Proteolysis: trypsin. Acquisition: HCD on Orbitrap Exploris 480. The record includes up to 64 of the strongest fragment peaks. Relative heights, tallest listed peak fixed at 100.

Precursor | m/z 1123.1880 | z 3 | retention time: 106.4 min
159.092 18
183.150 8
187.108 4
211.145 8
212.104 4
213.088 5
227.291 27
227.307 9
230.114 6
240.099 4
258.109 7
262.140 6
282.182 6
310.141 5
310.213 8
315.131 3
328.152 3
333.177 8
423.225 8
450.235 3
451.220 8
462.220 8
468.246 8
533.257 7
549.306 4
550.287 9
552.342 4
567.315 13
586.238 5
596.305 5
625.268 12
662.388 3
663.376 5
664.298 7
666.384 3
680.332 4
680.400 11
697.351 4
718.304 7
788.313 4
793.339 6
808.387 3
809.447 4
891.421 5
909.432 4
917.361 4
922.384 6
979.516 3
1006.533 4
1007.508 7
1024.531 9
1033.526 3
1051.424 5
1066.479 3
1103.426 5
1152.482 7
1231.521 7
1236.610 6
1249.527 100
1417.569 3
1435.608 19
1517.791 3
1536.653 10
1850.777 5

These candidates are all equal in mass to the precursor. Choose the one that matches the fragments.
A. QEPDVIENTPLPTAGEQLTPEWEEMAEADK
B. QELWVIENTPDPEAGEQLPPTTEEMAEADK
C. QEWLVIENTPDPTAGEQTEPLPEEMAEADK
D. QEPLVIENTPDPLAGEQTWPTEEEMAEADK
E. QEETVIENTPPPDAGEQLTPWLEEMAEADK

The answer is D. Matched b and y ions by option: 12 for A, 8 for B, 8 for C, 24 for D and 8 for E.

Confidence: 0.99
Fragment assignments: 159.092 [imm. W] | 183.150 [int PL-CO] | 211.145 [int PL] | 213.088 [int PD] | 230.114 [a2] | 240.099 [b2-H2O] | 258.109 [b2] | 262.140 [y2] | 282.182 [int PLA] | 310.141 [int PDP] | 310.213 [int PLV] | 315.131 [int GEQ] | 328.152 [int PTE] | 333.177 [y3] | 423.225 [int PDPL] | 450.235 [b4-H2O] | 451.220 [b4-NH3] | 462.220 [y4] | 468.246 [b4] | 533.257 [y5] | 549.306 [b5-H2O] | 550.287 [b5-NH3] | 552.342 [int PLVIE] | 567.315 [b5] | 586.238 [int PTEEE] | 596.305 [int PLAGEQ] | 625.268 [y11^2+] | 662.388 [b6-H2O] | 663.376 [b6-NH3] | 664.298 [y6] | 666.384 [int PLVIEN] | 680.400 [b6] | 718.304 [y12^2+] | 793.339 [y7] | 809.447 [b7] | 922.384 [y8] | 1007.508 [b9-NH3] | 1024.531 [b9] | 1051.424 [y9] | 1066.479 [y19^2+] | 1152.482 [y10] | 1231.521 [y11-H2O] | 1236.610 [b11] | 1249.527 [y11] | 1435.608 [y12] | 1517.791 [b14] | 1536.653 [y13] | 1850.777 [y16]